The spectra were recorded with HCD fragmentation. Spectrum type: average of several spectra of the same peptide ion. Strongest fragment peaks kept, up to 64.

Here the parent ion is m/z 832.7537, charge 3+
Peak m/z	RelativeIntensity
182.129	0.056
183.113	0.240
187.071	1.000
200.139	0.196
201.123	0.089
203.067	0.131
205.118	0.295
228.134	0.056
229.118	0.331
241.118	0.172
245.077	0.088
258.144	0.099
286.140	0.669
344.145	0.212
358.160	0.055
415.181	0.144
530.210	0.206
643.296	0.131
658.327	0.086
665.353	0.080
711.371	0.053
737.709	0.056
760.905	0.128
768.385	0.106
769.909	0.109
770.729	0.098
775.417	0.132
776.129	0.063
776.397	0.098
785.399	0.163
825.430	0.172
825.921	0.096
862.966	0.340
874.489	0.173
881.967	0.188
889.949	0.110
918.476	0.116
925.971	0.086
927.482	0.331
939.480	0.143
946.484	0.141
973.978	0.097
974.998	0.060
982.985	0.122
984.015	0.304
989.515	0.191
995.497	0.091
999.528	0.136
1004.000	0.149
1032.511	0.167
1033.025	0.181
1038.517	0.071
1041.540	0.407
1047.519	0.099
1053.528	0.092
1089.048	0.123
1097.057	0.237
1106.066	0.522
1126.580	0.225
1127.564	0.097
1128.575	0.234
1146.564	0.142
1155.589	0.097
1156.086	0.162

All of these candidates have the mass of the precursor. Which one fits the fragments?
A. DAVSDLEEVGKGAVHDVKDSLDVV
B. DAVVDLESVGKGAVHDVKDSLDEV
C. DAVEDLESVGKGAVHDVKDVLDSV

C, sequence DAVEDLESVGKGAVHDVKDVLDSV. How many b and y ions does each candidate match? 10 for A, 4 for B and 21 for C.

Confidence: very high, 99%
Ion assignments: [(187.071, "b2"), (286.140, "b3"), (1106.066, "y21^2"), (1041.540, "y20^2"), (862.966, "y17^2"), (229.118, "internal-VE"), (927.482, "y18^2"), (984.015, "y19^2"), (205.118, "y2"), (1097.057, "y21-H2O^2"), (1126.580, "y10"), (344.145, "internal-VED"), (530.210, "b5"), (989.515, "y9"), (1033.025, "y20-NH3^2"), (874.489, "y8"), (1032.511, "b20^2"), (1156.086, "y22^2 iso1"), (415.181, "b4"), (1146.564, "b22^2"), (775.417, "y7"), (203.067, "internal-DS"), (643.296, "b6"), (760.905, "y15-H2O^2"), (1089.048, "b21^2"), (982.985, "b19^2"), (918.476, "y18-H2O^2"), (769.909, "y15^2"), (258.144, "a3"), (770.729, "y22^3"), (1127.564, "y10 iso1"), (1155.589, "y22^2"), (973.978, "b19-H2O^2"), (201.123, "internal-VE-CO"), (245.077, "internal-ED"), (974.998, "y19-H2O^2"), (228.134, "internal-GAV"), (737.709, "y21^3"), (358.160, "internal-EDL")]